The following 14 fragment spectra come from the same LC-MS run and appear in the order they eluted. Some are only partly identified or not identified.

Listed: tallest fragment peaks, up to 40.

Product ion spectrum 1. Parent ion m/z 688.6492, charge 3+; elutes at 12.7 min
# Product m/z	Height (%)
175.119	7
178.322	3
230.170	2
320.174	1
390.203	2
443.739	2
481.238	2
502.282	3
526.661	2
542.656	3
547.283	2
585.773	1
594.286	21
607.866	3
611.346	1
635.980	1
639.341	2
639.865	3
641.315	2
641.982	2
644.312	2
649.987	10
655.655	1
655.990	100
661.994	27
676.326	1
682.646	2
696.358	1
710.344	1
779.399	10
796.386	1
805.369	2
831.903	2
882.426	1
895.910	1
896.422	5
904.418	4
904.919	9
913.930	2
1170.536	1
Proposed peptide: (+229.16)-GSAGHGT(+79.97)PERQETAAER at M+1
Probability correct: 75%
Could also be: none found
Peak assignments: 175.119: y1, 230.170: cleaved tag, 320.174: b5^2, 390.203: b7-98^2, 502.282: b4, 547.283: y5, 611.346: a5, 639.341: b5, 676.326: y6, 682.646: p-17^3, 696.358: b6, 779.399: b7-98, 796.386: y15-98^2

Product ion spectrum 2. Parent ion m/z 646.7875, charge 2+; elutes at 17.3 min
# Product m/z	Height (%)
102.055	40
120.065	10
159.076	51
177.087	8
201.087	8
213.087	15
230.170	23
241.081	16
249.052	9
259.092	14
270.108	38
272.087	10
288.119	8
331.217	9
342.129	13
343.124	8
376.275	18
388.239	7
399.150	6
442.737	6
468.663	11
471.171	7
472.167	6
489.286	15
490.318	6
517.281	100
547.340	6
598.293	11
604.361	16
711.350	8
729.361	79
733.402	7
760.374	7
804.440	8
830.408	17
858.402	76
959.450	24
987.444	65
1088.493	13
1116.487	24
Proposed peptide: (+229.16)-TGEPDEEEGT
Probability correct: 99%
Could also be: none found
Peak assignments: 102.055: y1-18, 120.065: y1, 159.076: y2-18, 177.087: y2, 213.087: internal PD, 230.170: cleaved tag, 241.081: internal EE-18, 259.092: internal EE, 288.119: y3-18, 331.217: b1, 342.129: internal EPD, 388.239: b2, 399.150: internal GEPD, 471.171: internal EPDE, 489.286: a3, 517.281: b3, 711.350: b5-18, 729.361: b5, 830.408: a6, 858.402: b6, 959.450: a7, 987.444: b7, 1088.493: a8, 1116.487: b8

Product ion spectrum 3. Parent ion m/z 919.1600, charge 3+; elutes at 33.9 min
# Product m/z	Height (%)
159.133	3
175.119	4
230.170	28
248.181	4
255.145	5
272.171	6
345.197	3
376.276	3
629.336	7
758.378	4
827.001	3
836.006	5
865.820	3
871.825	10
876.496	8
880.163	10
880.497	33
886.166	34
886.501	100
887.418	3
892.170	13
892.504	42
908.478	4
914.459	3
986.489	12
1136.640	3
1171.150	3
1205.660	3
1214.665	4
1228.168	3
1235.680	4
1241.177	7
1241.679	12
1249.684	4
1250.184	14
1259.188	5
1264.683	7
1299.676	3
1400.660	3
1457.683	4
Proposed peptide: (+229.16)-S(+79.97)SVK(+229.16)K(+229.16)GPTTDVEEAGQTPR at M+1
Probability correct: 50%
Could also be: (+229.16)-SS(+79.97)VK(+229.16)K(+229.16)GPTTDVEEAGQTPR at M+1, 35%
Positional isomers that this scan does not fully resolve.
Peak assignments under the best match: 175.119: y1, 230.170: cleaved tag, 255.145: y2-17, 272.171: y2, 629.336: y6, 758.378: y7, 836.006: b10-98^2, 886.166: p-98^3, 886.501: p-98^3 isotope, 887.418: y8, 986.489: y9, 1171.150: y18-17^2, 1241.679: b18-98^2, 1400.660: y13, 1457.683: y14

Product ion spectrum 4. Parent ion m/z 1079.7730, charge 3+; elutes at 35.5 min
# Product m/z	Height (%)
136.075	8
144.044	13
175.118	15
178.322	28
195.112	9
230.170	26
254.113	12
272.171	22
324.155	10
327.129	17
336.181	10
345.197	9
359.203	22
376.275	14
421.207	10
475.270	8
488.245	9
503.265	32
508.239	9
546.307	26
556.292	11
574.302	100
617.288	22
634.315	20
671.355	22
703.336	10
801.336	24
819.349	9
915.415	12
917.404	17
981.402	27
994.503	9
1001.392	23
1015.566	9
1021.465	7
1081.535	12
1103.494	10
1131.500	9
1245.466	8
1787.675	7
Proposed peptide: (+229.16)-SGSM(+15.99)EEDVDTS(+79.97)PGGDYYTSPNSPTSSSR at M+2
Probability correct: 15%
Could also be: (+229.16)-SGSM(+15.99)EEDVDTSPGGDYY(+79.97)TSPNSPTSSSR at M+2, 15%; (+229.16)-SGSM(+15.99)EEDVDTSPGGDY(+79.97)YTSPNSPTSSSR at M+2, 15%
Positional isomers that this scan does not fully resolve.
Peak assignments under the best match: 136.075: immonium Y, 175.118: y1, 230.170: cleaved tag, 327.129: internal PGGD, 617.288: y6-17, 634.315: y6, 703.336: y7-18, 801.336: y15-17^2, 915.415: y9-17, 917.404: b7-64, 981.402: b7, 1103.494: y11-17, 1131.500: b9-64

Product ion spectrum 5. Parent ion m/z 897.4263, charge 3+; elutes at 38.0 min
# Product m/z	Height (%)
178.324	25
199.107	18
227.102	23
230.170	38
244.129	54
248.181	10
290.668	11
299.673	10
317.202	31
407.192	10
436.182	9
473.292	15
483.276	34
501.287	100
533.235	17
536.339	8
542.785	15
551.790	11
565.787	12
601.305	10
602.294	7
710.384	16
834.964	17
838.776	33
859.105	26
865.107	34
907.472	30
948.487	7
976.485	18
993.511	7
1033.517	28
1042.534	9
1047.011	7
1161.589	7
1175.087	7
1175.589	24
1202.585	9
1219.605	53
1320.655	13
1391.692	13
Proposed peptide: (+229.16)-SPSPPPDGS(+79.97)PAATPEIRVNHEPE
Probability correct: 90%
Could also be: none found
Peak assignments: 199.107: internal TP, 227.102: y2-18, 230.170: cleaved tag, 244.129: internal AAT, 317.202: b1, 407.192: internal PPPD, 473.292: a3, 483.276: b3-18, 501.287: b3, 601.305: y10-18^2, 907.472: b7, 976.485: y8-17, 993.511: y8, 1033.517: b18^2, 1202.585: y10-17, 1219.605: y10, 1320.655: y11, 1391.692: y12

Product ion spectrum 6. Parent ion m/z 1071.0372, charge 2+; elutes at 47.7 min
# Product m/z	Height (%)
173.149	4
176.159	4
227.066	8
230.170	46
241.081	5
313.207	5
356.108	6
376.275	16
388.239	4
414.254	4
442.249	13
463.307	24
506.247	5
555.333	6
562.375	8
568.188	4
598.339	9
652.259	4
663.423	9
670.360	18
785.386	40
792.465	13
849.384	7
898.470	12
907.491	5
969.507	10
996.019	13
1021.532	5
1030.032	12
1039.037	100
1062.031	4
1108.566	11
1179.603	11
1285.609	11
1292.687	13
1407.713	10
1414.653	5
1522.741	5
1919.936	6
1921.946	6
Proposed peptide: (+229.16)-M(+15.99)EIDDLASNDETVSK(+229.16)
Probability correct: 75%
Could also be: none found
Peak assignments: 230.170: cleaved tag, 376.275: y1, 442.249: b2-64, 463.307: y2, 506.247: b2, 555.333: b3-64, 562.375: y3, 663.423: y4, 670.360: b4-64, 785.386: b5-64, 792.465: y5, 849.384: b5, 898.470: b6-64, 907.491: y6, 969.507: b7-64, 1021.532: y7, 1039.037: p-64^2, 1062.031: p-18^2, 1108.566: y8, 1179.603: y9, 1285.609: b10-64, 1292.687: y10, 1407.713: y11, 1414.653: b11-64, 1522.741: y12

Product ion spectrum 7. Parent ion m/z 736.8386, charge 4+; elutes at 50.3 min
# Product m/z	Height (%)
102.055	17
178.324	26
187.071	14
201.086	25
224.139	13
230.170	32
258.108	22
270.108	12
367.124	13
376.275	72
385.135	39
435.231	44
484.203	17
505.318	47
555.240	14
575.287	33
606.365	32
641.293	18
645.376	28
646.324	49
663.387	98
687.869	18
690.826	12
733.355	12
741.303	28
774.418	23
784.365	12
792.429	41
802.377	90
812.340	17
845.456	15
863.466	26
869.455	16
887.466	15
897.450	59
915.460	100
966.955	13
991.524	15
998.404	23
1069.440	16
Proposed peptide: (+229.16)-SEEASS(+79.97)LPN(+0.98)GDVAGEAEGAAEGTEK(+229.16)
Probability correct: 75%
Could also be: (+229.16)-SEEASS(+79.97)LPNGDVAGEAEGAAEGTEK(+229.16) at M+1, 15%
Either deamidation, or the instrument picked a heavier isotope.
Peak assignments under the best match: 102.055: immonium E, 187.071: internal GE, 201.086: internal EA, 230.170: cleaved tag, 258.108: internal AGE, 270.108: internal PN(+0.98)G, 376.275: y1, 385.135: internal PN(+0.98)GD, 484.203: internal PN(+0.98)GDV, 505.318: y2, 555.240: internal PN(+0.98)GDVA, 575.287: b3, 606.365: y3, 645.376: y4-18, 646.324: b4, 663.387: y4, 733.355: b5, 774.418: y5-18, 792.429: y5, 802.377: b6-98, 845.456: y6-18, 863.466: y6, 915.460: b7-98, 991.524: y8

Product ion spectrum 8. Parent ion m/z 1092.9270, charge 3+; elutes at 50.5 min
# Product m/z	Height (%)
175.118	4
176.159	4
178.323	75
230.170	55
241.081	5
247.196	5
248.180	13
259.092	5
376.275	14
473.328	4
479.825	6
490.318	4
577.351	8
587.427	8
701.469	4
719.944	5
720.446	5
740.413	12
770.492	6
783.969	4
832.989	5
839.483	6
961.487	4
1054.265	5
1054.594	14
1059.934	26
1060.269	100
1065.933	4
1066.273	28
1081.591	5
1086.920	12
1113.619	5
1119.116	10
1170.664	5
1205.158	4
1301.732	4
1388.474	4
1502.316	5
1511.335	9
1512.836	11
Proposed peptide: (+229.16)-K(+229.16)NS(+79.97)ATPSELNEK(+229.16)QELVYSNK(+229.16) at M+1
Probability correct: 55%
Could also be: (+229.16)-K(+229.16)NSAT(+79.97)PSELNEK(+229.16)QELVYSNK(+229.16) at M+1, 25%; (+229.16)-K(+229.16)NSATPS(+79.97)ELNEK(+229.16)QELVYSNK(+229.16) at M+1, 10%; (+229.16)-K(+229.16)NS(+79.97)ATPSELN(+0.98)EK(+229.16)QELVYSNK(+229.16), 10%
Peak assignments under the best match: 230.170: cleaved tag, 376.275: y1, 490.318: y2, 577.351: y3, 587.427: b1, 701.469: b2, 740.413: y4, 770.492: b3-98, 783.969: y9^2, 839.483: y5, 1059.934: p-98^3, 1060.269: p-98^3 isotope, 1086.920: p-17^3, 1113.619: b14-98^2

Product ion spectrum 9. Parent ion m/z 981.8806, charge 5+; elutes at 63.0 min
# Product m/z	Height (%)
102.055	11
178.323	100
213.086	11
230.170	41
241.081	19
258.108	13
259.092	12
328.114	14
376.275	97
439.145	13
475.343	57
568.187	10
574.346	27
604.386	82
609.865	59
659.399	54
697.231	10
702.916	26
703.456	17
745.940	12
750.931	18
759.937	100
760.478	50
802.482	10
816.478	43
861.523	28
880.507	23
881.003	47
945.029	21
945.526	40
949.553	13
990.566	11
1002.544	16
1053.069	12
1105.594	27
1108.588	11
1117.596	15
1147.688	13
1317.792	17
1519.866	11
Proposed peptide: (+229.16)-FK(+229.16)VQGEAVSNIQENTQT(+79.97)PTVQEESEEEEVDETGVEVK(+229.16) at M+2
Probability correct: 40%
Could also be: (+229.16)-FK(+229.16)VQGEAVSNIQENTQTPTVQEES(+79.97)EEEEVDETGVEVK(+229.16) at M+2, 15%; (+229.16)-FK(+229.16)VQGEAVSNIQEN(+0.98)T(+79.97)QTPTVQEESEEEEVDETGVEVK(+229.16) at M+1, 15%; (+229.16)-FK(+229.16)VQGEAVSNIQENTQTPT(+79.97)VQEESEEEEVDETGVEVK(+229.16) at M+2, 10%
Peak assignments under the best match: 102.055: immonium E, 230.170: cleaved tag, 241.081: internal EE-18, 258.108: internal QE, 259.092: internal EE, 376.275: y1, 475.343: y2, 574.346: b6^2, 604.386: y3, 609.865: b7^2, 659.399: b8^2, 702.916: b9^2, 703.456: y4, 750.931: b10-18^2, 759.937: b10^2, 760.478: y5, 816.478: b11^2, 861.523: y6, 880.507: b12^2, 881.003: b12^2 isotope, 945.029: b13^2, 945.526: b13^2 isotope, 990.566: y7, 1105.594: y8, 1147.688: b6, 1317.792: b8

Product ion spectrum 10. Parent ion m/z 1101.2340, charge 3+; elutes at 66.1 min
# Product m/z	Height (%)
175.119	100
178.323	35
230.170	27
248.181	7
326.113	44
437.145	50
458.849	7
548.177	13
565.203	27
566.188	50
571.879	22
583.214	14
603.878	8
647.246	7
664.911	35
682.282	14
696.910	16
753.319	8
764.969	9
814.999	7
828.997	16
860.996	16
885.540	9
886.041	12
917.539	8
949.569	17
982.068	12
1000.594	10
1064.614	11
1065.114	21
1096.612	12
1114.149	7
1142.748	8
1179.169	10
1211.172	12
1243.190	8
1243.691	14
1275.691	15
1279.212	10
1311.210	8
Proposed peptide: (+229.16)-K(+229.16)K(+229.16)M(+15.99)DADLSQLQTEVEEAVQEC(+47.98)R
Probability correct: 40%
Could also be: none found
Peak assignments: 175.119: y1, 230.170: cleaved tag, 326.113: y2, 437.145: y3-18, 565.203: y4-18, 566.188: y4-17, 583.214: y4, 603.878: b4^2, 682.282: y5, 696.910: b6^2, 753.319: y6, 860.996: b9^2, 917.539: b10^2, 1096.612: b13^2, 1142.748: b4-64

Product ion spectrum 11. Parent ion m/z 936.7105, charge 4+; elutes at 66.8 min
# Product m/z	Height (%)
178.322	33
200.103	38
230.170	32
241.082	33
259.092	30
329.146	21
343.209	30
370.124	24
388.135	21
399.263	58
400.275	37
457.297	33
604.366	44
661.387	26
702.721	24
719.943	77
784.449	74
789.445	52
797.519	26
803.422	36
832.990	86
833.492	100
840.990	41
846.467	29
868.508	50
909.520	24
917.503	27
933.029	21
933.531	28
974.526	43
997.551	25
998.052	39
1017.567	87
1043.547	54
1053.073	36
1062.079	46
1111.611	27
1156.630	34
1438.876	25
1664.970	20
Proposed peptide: (+229.16)-GIGFGQGAGC(+45.99)LSTDTGEHLGLQFQQS(+79.97)PK(+229.16)PAR at M+2
Probability correct: 90%
Could also be: none found
Peak assignments: 230.170: cleaved tag, 343.209: y3, 399.263: y5^2, 400.275: b2, 457.297: b3, 604.366: b4, 661.387: b5, 784.449: y12-98^2, 789.445: b6, 797.519: y5, 840.990: y13-98^2, 846.467: b7, 909.520: y14-98^2, 917.503: b8, 974.526: b9, 1053.073: y17-98^2

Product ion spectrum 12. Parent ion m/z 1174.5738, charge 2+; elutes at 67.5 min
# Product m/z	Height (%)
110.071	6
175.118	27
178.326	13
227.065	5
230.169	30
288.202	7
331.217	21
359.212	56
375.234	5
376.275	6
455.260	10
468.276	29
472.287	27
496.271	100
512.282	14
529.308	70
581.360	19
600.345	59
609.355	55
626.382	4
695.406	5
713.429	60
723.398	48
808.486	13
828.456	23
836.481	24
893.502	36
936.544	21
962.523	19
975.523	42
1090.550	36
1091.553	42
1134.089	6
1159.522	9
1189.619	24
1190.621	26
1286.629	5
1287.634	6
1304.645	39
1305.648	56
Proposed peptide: (+229.16)-EHINLGC(+45.99)DVDFDIAGPSIR at M+2
Probability correct: 99%
Could also be: none found
Peak assignments: 110.071: immonium H, 175.118: y1, 230.169: cleaved tag, 288.202: y2, 331.217: a1, 359.212: b1, 375.234: y3, 455.260: y4-17, 468.276: a2, 472.287: y4, 496.271: b2, 512.282: y5-17, 529.308: y5, 581.360: a3, 600.345: y6, 609.355: b3, 695.406: a4, 713.429: y7, 723.398: b4, 808.486: a5, 828.456: y8, 836.481: b5, 893.502: b6, 975.523: y9, 1090.550: y10, 1091.553: y10 isotope, 1189.619: y11, 1190.621: y11 isotope, 1286.629: y12-18, 1287.634: y12-18 isotope, 1304.645: y12, 1305.648: y12 isotope

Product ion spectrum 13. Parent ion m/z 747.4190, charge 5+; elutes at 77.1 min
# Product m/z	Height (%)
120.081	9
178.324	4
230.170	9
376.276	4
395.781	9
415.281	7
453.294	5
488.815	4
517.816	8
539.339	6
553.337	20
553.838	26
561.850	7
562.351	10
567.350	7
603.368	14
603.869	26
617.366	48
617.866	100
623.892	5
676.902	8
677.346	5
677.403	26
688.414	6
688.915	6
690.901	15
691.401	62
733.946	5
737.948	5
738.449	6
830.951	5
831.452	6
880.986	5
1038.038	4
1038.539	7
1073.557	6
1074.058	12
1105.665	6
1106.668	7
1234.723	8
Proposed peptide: (+229.16)-NGFEPASLK(+229.16)EEVGEEAIVELVEN(+0.98)GK(+229.16)K(+229.16)
Probability correct: 90%
Could also be: none found
Peak assignments: 120.081: immonium F, 230.170: cleaved tag, 376.276: y1, 395.781: y3^2, 453.294: y4^2, 517.816: y5^2, 567.350: y6^2, 623.892: y7^2, 677.346: b4, 688.414: y8^2, 688.915: y8^2 isotope, 737.948: y9^2, 738.449: y9^2 isotope, 830.951: b11^2, 831.452: b11^2 isotope, 1038.038: b15^2, 1038.539: b15^2 isotope, 1073.557: b16^2, 1074.058: b16^2 isotope

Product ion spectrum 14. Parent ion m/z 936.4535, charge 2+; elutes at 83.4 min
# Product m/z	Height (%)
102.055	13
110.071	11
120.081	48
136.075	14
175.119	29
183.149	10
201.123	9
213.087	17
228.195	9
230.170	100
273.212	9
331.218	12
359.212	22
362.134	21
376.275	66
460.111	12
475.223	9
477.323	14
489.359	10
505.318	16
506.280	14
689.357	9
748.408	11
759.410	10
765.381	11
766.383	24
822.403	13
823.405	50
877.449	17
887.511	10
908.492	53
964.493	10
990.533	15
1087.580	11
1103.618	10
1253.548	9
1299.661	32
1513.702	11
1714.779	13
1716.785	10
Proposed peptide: (+229.16)-Q(+0.98)FLEELLTTQC(+45.99)DR
Probability correct: 99%
Could also be: none found
Peak assignments: 102.055: immonium E, 120.081: immonium F, 175.119: y1, 230.170: cleaved tag, 331.218: a1, 359.212: b1, 506.280: b2, 748.408: b4, 877.449: b5, 990.533: b6, 1103.618: b7, 1253.548: y10, 1513.702: y12

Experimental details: Species of origin: Mus musculus. Digestion enzyme: trypsin. Run on Orbitrap Fusion Lumos.